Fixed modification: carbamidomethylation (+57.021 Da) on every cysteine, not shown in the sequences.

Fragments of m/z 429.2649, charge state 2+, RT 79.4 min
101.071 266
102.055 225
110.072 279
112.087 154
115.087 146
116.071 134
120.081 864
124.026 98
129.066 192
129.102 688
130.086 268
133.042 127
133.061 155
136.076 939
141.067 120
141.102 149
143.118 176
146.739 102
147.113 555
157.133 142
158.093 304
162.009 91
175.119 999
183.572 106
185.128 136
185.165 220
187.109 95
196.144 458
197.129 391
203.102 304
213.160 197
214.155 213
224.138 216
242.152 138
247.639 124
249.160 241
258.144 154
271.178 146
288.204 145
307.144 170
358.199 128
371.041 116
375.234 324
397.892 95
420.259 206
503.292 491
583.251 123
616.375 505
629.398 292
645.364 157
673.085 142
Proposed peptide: QLIQSIR, probability 0.99
Monoisotopic mass: 856.5131 Da
Mass error: +2.6 ppm
Cleavages seen: 5 of 6
Protein: ABC transporter, substrate-binding protein, family 7 (L490_3275, A0ABR4RHP1)
Protein positions: 218-224
Precursor neutral mass: 856.515 Da
Peak labels: 175.119 = y1 | 288.204 = y2 | 375.234 = y3 | 503.292 = y4 | 616.375 = y5 | 242.152 = b2 | 158.093 = y1-NH3 | 271.178 = y2-NH3 | 224.138 = b2-H2O | 101.071 = a1 | 214.155 = a2 | 420.259 = p-H2O^2 | 112.087 = R-NH3 immonium

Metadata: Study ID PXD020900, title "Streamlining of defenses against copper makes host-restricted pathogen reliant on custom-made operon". Organism: Bordetella bronchiseptica. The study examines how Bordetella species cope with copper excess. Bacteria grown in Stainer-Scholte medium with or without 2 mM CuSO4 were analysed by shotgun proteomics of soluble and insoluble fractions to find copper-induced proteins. Sample conditions: material: cells; medium: Stainer-Scholte medium. Enzyme used for proteolysis: trypsin. Analysis was carried out on Q Exactive.